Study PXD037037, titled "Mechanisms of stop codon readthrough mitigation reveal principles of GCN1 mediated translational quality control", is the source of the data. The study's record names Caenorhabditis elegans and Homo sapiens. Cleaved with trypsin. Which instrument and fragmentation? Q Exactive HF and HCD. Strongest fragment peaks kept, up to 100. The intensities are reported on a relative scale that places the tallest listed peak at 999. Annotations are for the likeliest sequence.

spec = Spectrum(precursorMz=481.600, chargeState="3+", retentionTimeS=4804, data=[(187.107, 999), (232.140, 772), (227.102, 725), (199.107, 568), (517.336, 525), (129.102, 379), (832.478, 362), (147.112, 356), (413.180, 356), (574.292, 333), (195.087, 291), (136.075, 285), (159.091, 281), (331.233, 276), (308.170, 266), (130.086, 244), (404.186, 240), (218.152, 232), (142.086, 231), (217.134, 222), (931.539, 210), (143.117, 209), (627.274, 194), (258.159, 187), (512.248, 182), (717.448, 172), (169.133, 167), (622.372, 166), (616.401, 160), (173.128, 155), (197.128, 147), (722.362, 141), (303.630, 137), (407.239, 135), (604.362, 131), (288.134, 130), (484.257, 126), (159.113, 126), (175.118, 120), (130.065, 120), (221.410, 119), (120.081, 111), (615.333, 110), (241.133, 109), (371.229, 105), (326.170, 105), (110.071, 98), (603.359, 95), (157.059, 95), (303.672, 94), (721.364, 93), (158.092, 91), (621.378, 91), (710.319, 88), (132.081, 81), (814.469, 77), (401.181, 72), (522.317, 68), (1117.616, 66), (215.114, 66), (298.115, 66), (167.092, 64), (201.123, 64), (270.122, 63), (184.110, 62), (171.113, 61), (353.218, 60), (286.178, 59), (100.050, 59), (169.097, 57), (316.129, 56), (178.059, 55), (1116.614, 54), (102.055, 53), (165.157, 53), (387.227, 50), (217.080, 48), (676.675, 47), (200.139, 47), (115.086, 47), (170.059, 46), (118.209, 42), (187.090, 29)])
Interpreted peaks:
mz,ion
147.112,y1 +K
218.152,y2 +A
331.233,y3 +L
517.336,y4 +K(cm)
616.401,y5 +V
717.448,y6 +T
832.478,y7 +D
931.539,y8 +V
1117.616,y9 +W
197.128,b2 +VP
326.170,b3 +E
512.248,b4 +W
129.102,y1-H2O
130.086,y1-NH3
200.139,y2-H2O
201.123,y2-NH3
814.469,y7-H2O
169.133,a2
484.257,a4
371.229,int(K(cm)LA)
401.181,int(WVD)
413.180,int(PEW)
627.274,int(PEWVD)
102.055,immonium E
159.091,immonium W
Candidate: VPEWVDTVK(cm)LAK
How sure: more likely than not, 75%
Not ruled out: none close